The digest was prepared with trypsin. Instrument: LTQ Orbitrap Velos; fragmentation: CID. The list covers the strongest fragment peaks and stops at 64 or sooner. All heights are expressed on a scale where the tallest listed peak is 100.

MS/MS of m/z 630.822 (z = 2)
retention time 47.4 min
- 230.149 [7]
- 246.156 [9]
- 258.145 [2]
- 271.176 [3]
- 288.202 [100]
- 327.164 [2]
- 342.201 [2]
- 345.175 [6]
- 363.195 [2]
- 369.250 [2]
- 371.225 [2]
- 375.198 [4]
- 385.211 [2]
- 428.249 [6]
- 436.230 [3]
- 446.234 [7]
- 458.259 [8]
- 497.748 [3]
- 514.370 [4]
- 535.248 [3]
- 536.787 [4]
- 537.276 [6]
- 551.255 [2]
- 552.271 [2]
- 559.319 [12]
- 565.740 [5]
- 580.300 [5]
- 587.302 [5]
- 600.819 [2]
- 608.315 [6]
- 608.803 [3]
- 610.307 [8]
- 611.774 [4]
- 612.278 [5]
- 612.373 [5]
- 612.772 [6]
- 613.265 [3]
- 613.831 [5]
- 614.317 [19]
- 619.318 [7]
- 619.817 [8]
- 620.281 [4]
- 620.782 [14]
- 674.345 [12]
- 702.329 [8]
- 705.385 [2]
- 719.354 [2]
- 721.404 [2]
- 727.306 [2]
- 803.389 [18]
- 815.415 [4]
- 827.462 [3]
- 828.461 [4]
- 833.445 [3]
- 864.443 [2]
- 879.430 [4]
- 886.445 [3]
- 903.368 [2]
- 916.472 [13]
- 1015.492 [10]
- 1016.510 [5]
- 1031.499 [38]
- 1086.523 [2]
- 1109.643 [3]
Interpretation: TKN(deam)IQ(deam)DIAEAR [confident]
Molecular formula: C52H89N15O21
Calculated mass: 1259.6357 Da
Precursor neutral mass: 1259.629 Da
Order not shown by the fragments: none
Assignments: 1031.499 (y(9)), 803.389 (y(7)), 916.472 (y(8)), 559.319 (y(5)), 674.345 (y(6)), 1015.492 (b(9)), 246.156 (y(2)), 458.259 (b(4)), 702.329 (b(6)), 230.149 (b(2)), 446.234 (y(4)), 345.175 (b(3)), 587.302 (b(5)), 580.300 (y(10)++), 815.415 (b(7)), 375.198 (y(3)), 886.445 (b(8)), 1086.523 (b(10)), 327.164 (b(3)-H2O)